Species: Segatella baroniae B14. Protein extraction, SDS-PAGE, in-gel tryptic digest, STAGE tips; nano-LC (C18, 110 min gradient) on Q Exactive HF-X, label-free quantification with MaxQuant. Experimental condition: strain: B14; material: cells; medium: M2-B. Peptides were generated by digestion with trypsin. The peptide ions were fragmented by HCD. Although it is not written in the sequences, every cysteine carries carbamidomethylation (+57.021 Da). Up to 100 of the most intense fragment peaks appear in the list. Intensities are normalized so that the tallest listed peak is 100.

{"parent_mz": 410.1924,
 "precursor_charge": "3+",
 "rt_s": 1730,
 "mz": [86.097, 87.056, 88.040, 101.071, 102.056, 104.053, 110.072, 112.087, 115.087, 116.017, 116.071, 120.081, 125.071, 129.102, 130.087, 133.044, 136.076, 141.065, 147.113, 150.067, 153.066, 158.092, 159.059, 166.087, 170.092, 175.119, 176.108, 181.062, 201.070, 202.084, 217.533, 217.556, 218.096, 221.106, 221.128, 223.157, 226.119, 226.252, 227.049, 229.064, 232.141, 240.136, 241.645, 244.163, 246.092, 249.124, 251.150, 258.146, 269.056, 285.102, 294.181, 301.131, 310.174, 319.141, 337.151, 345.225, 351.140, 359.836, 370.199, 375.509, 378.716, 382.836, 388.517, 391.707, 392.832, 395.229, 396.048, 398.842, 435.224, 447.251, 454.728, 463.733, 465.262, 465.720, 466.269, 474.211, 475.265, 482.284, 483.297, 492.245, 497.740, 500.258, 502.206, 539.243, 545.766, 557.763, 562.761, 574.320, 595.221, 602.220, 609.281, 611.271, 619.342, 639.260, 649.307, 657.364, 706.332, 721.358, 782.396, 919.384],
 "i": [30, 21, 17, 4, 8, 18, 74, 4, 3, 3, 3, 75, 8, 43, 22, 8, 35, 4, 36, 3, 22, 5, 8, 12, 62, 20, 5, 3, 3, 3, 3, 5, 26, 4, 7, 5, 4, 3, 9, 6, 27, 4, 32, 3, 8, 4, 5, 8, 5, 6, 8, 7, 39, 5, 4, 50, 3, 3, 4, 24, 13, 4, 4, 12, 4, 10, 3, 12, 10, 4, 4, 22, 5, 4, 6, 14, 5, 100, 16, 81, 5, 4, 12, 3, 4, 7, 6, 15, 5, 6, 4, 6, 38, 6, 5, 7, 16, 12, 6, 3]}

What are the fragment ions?
482.284  y4
492.245  y9++
110.072  Imm-H
345.225  y3
310.174  y5++
619.342  y5
136.076  Imm-Y
241.645  y4++
86.097  Imm-L/I
232.141  y2
218.096  a2
463.733  y8++
87.056  a1
175.119  y1
104.053  Imm-M
391.707  y6++
435.224  y7++
246.092  b2
557.763  y10++
301.131  int YH
229.064  b2-NH3
285.102  b3-H2O
465.262  y4-NH3
223.157  int HL-CO
251.150  int HL
158.092  y1-NH3
454.728  y8-H2O++
112.087  Imm-R-NH3
202.084  int GGS

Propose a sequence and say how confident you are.
NMGGSYHHLGR (confident, 99%)

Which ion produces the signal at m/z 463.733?
That's y8++ at m/z 463.733, in other words the last 8 residues (GSYHHLGR), charge 2+.

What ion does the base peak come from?
It is y4 at m/z 482.284: the last 4 residues (HLGR), charge 1+.

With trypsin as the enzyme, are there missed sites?
Missed sites: 0.

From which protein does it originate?
Xylosidase/arabinosidase (PBR_0307, D8E082), residues 274 to 284.